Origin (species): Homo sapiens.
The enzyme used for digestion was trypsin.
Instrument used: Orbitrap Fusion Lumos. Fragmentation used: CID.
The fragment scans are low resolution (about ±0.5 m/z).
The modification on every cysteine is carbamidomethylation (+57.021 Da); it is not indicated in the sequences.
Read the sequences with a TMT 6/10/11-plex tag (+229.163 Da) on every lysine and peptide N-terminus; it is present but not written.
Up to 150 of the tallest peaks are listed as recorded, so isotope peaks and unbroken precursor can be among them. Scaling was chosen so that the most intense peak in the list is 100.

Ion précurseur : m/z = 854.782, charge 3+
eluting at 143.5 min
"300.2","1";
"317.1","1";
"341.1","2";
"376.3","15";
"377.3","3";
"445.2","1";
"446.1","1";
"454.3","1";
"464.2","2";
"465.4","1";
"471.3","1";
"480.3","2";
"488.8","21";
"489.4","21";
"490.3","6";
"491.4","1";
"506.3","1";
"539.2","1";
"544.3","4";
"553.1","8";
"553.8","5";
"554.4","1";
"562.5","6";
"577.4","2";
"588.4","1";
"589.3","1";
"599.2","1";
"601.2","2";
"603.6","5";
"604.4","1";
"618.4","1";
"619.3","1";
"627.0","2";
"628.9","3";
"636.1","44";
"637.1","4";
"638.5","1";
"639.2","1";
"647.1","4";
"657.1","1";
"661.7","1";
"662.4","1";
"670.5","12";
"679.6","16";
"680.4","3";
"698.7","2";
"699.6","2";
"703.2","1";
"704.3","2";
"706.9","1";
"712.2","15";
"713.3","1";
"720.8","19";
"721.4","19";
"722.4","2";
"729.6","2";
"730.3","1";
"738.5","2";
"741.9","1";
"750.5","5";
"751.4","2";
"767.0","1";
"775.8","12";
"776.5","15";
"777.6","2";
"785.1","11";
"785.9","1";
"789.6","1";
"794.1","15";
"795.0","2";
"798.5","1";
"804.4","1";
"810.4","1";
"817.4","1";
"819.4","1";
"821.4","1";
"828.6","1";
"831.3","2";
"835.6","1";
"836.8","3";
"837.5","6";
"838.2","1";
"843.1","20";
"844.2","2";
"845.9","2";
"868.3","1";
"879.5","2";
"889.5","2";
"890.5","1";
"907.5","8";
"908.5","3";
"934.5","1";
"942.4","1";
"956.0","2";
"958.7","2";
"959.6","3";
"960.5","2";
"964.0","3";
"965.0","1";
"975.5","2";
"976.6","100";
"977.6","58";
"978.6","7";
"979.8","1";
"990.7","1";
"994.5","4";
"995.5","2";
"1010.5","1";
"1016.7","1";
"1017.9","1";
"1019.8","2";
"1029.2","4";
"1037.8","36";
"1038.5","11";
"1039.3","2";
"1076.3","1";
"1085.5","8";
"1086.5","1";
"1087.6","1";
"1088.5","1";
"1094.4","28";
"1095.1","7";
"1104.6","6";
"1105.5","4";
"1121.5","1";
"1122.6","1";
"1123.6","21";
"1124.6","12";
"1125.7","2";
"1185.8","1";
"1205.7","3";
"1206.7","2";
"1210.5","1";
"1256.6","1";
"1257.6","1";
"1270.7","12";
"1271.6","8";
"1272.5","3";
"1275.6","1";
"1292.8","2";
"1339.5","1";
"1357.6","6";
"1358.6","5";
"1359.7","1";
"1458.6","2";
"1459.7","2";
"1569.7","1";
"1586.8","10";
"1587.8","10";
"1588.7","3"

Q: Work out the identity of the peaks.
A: 976.6: y6 | 977.6: y6+i | 636.1: b9²⁺ | 1037.8: b16²⁺ | 1094.4: b17²⁺ | 488.8: y6²⁺ | 489.4: y2 | 1123.6: b8 | 721.4: b5 | 720.8: y10²⁺ or b11-H2O²⁺ | 679.6: b10²⁺ | 794.1: b12²⁺ | 376.3: y1 | 775.8: y11-H2O²⁺ | 1270.7: b9 | 1124.6: b8+i | 670.5: b10-H2O²⁺ | 785.1: y11²⁺ or b12-H2O²⁺ | 1587.8: b12+i | 1586.8: b12 | 1271.6: b9+i | 553.1: y7²⁺ | 907.5: b6 | 1104.6: y7 | 1357.6: b10 | 750.5: y4 | 1358.6: b10+i | 603.6: y8²⁺ | 994.5: b7 | 647.1: y9²⁺ | 377.3: b1 | 908.5: b6+i | 1205.7: y8 | 964.0: b15²⁺ | 959.6: y6-NH3 | 1292.8: y9 | 879.5: y5 | 751.4: y4+i | 995.5: b7+i | 960.5: y6-NH3+i | 722.4: b5+i | 1206.7: y8+i

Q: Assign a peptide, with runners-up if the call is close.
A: FLSGSWSEFSTQPENFLK, probability 0.99

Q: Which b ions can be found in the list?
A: b1, b5, b6, b7, b8, b9, b10, b12, b15, b16 and b17.